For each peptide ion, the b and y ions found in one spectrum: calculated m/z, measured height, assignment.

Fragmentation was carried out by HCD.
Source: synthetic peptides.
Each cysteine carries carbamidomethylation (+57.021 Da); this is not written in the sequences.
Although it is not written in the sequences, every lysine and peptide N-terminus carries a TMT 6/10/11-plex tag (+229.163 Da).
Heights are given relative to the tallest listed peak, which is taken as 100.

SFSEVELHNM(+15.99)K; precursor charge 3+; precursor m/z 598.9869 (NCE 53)
• 317.20 → 55 [b1]
• 376.28 → 35 [y1]
• 464.27 → 35 [b2]
• 523.31 → 21 [y2]
• 551.30 → 47 [b3]
• 637.35 → 2 [y3]
• 680.35 → 100 [b4]
• 779.41 → 25 [b5]
• 908.46 → 16 [b6]
• 1021.54 → 1 [b7]

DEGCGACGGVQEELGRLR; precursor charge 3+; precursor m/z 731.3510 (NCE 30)
• 175.12 → 100 [y1]
• 251.17 → 10 [y4 2+]
• 288.20 → 25 [y2]
• 307.71 → 67 [y5 2+]
• 345.20 → 43 [b1]
• 372.23 → 49 [y6 2+]
• 436.75 → 10 [y7 2+]
• 474.24 → 26 [b2]
• 500.78 → 23 [y8 2+]
• 531.26 → 12 [b3]
• 550.31 → 8 [y9 2+]
• 578.83 → 12 [y10 2+]
• 607.34 → 17 [y11 2+]
• 614.41 → 14 [y5]
• 687.35 → 15 [y12 2+]
• 691.29 → 27 [b4]
• 722.87 → 11 [y13 2+]
• 743.45 → 12 [y6]
• 748.31 → 61 [b5]
• 751.38 → 20 [y14 2+]
• 819.35 → 85 [b6]
• 831.40 → 7 [y15 2+]
• 859.91 → 45 [y16 2+]
• 872.49 → 13 [y7]
• 924.43 → 56 [y17 2+]
• 952.93 → 40 [b16 2+]
• 979.38 → 23 [b7]
• 1000.55 → 13 [y8]
• 1009.47 → 36 [b17 2+]
• 1036.40 → 13 [b8]
• 1093.42 → 48 [b9]
• 1156.64 → 5 [y10]
• 1192.49 → 22 [b10]
• 1578.64 → 9 [b13]

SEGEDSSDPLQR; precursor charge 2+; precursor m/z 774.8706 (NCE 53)
• 175.12 → 100 [y1]
• 303.18 → 19 [y2]
• 317.20 → 35 [b1]
• 416.26 → 5 [y3]
• 446.24 → 28 [b2]
• 503.27 → 19 [b3]
• 513.31 → 87 [y4]
• 632.31 → 19 [b4]
• 747.34 → 33 [b5]
• 834.37 → 5 [b6]
• 921.40 → 1 [b7]
• 1036.43 → 6 [b8]